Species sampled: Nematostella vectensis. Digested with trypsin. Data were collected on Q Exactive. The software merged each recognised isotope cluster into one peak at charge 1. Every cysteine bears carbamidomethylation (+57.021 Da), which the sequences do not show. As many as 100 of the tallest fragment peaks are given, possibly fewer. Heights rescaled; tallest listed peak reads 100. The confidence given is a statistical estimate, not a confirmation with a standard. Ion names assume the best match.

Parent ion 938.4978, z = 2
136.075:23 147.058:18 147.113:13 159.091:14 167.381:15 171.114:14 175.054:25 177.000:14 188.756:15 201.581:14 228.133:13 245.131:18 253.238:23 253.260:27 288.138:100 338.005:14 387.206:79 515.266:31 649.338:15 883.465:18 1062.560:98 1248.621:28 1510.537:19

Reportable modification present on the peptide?
Yes: carbamylation on the N-terminus.

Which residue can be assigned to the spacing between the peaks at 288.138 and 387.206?
The separation is 99.068, consistent with valine (V) at residue mass 99.068.

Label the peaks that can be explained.
y1 +K = 147.113; y9 = 1062.560; y10 +W = 1248.621; b1 +[Carbamyl]-M = 175.054; b2 +I = 288.138; b3 +V = 387.206; b4 +Q = 515.266; a1 = 147.058; int. VQ = 228.133; immonium W = 159.091

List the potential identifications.
[Carbamyl]-MIVQLWPFINDMVVK (strong)

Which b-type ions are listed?
b1, b2, b3 and b4.